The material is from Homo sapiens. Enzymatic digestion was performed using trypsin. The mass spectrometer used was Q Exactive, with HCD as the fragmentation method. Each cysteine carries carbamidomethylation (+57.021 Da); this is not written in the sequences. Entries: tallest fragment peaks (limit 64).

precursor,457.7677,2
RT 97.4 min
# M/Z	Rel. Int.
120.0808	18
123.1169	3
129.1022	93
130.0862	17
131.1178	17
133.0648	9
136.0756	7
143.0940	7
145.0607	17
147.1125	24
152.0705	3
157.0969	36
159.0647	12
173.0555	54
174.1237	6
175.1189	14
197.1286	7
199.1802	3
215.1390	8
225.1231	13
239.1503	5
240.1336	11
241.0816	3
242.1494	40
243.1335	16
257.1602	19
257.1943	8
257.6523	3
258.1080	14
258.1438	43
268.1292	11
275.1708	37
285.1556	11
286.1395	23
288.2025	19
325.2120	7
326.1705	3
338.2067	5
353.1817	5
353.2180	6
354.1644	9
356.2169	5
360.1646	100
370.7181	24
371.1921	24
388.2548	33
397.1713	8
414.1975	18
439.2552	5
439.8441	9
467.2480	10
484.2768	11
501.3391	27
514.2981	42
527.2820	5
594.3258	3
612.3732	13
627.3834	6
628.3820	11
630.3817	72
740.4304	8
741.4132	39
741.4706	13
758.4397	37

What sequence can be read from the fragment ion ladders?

Precursor (2+) at m/z 457.7677: neutral mass 913.521 Da.

y fragments, read from the C-terminus, starting with one water and one proton (19.018):
y1 147.1125: +128.0947 = K
y2 275.1708: +128.0583 = Q
y3 388.2548: +113.0840 = L/I
y4 501.3391: +113.0843 = L/I
y5 630.3817: +129.0426 = E
y6 758.4397: +128.0580 = Q
From the end of the y ladder to the whole peptide (MH+): 156.09 = a gap that fits R, or G + V (order open)

Stepping through the b ions from the N-terminus, beginning from a proton (1.007):
b? 157.0969: +156.0896 = a gap that fits R, or G + V (order open)
b? 285.1556: +128.0587 = Q
b? 414.1975: +129.0419 = E
b? 527.2820: +113.0845 = L/I
Gap from the last b ion to MH+ - H2O: 369.24 = a gap, not read here

Together the steps give [156.0896 Da]QELLQK, with each open stretch written as its mass. I and L are not distinguished.

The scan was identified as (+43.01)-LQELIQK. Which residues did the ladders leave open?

- (+43.01)-L: calculated 156.090, observed 156.0896
Peptide mass: 913.523 Da (calculated).

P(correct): 90%
Fragment assignments:
ion	m/z
a1	129.1022
y5	630.3817
y2-NH3	258.1438
int(IQ)	242.1494
y6-NH3	741.4132
y2	275.1708
y6	758.4397
b1	157.0969
y3	388.2548
y4	501.3391
y6-H2O^2+	370.7181
int(QEL)	371.1921
y1	147.1125
a2	257.1602
b3	414.1975
y1-NH3	130.0862
int(EL)	243.1335
int(QE)	258.1080
int(EL-H2O)	225.1231
y5-H2O	612.3732
b2	285.1556
b2-NH3	268.1292
int(QELI)	484.2768
int(EL-CO)	215.1390
y6-H2O	740.4304
b3-NH3	397.1713
int(ELI)	356.2169
b4	527.2820
int(QEL-H2O)	353.1817
int(ELI-H2O)	338.2067